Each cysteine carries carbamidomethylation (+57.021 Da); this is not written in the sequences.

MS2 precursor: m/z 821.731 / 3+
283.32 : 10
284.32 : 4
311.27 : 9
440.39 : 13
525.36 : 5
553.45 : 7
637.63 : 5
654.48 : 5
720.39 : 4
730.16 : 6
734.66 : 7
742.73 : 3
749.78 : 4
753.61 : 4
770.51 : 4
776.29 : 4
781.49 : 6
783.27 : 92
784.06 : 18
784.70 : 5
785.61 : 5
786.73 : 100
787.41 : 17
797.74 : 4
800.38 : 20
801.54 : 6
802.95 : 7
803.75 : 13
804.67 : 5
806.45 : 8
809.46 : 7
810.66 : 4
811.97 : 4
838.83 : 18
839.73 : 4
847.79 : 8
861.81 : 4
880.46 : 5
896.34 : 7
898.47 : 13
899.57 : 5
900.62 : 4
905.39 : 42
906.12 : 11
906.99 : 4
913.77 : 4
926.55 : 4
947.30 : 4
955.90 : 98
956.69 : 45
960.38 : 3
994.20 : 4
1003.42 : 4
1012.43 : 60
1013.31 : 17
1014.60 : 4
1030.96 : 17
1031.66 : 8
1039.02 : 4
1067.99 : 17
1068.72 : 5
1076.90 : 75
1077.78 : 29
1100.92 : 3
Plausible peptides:
- YFEITDEPPYIHFLN[Deamidated]TFTSK (75%)
Neutral mass: 2462.171 Da
Assignments: y16²⁺ at 955.90, y13²⁺ at 783.27, y18²⁺ at 1076.90, y17²⁺ at 1012.43, y15²⁺ at 905.39, b3 at 440.39, b7 at 898.47, a2 at 283.32, b2 at 311.27, b4 at 553.45, b7 isotope at 899.57, b7-H2O at 880.46, b5 at 654.48, b12²⁺ at 753.61

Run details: Material from Mus musculus was analysed. Recorded for this sample: run type: fraction series; material: brain; extract: whole proteome, in-gel tryptic digest; fraction: 7. Digest: trypsin. Mass spectrometer: LTQ Orbitrap. Fragmentation method: CID. Fragment m/z values are accurate only to about 0.5.